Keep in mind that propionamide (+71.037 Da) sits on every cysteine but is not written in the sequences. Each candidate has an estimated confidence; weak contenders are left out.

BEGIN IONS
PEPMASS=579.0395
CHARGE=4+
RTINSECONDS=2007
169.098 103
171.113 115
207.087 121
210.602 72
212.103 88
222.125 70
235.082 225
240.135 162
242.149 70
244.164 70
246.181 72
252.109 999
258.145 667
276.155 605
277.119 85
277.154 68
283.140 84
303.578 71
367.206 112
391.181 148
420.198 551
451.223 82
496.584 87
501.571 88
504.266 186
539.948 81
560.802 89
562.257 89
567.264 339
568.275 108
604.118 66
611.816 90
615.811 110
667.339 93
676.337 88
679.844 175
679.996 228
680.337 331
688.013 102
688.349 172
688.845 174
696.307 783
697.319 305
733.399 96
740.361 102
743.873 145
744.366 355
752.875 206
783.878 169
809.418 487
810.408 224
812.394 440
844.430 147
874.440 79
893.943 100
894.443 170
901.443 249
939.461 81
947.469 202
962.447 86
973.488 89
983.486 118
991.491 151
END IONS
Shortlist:
1. HNPAFELQEQKEETKLDEK (prob. 99%)
PTMs: none
Molecular formula: C100H157N27O36
Precursor mass error: +0.2 ppm
Explained intensity: 69%
Bond coverage: 11 of 18
Protein: Solute carrier family 13 member 2 (SLC13A2, A0AAA9TIC9)
Protein positions: 173-191
Species: Bos taurus
Neutral mass: 2312.129 Da
Residues whose order the peaks leave open: H1-N2, P3-A4, E9-K11, T14-K15, E18-K19
Fragment matches: b2 = 252.109, b6 = 696.307, y2-H2O = 258.145, y2 = 276.155, b4 = 420.198, y13++ = 809.418, y12-NH3++ = 744.366, b5 = 567.264, y11-NH3++ = 680.337, b17+++ = 679.996, b2-NH3 = 235.082, y12++ = 752.875, y15++ = 947.469, y4 = 504.266, y11-H2O++ = 679.844, y11++ = 688.845, y17+++ isotope = 688.349, y8 = 991.491, y3 = 391.181, y7-H2O = 844.430, y12-H2O++ = 743.873, y6++ = 367.206, y10-NH3++ = 615.811, int. PA = 169.098, y17+++ = 688.013, y6 = 733.399, y8-H2O = 973.488, int. NP = 212.103, int. FE = 277.119, int. NPA = 283.140, y13+++ = 539.948, b4++ = 210.602, int. LQ = 242.149

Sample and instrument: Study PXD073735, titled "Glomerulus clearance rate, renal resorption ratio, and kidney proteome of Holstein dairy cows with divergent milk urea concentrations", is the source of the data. The sample material stems from Bos taurus. Experimental condition: strain: German Holstein; material: kidney cortex and medulla; medium: total mixed ration, 15% crude protein. Digestion of the proteins employed trypsin. Instrument for these spectra: Q Exactive HF.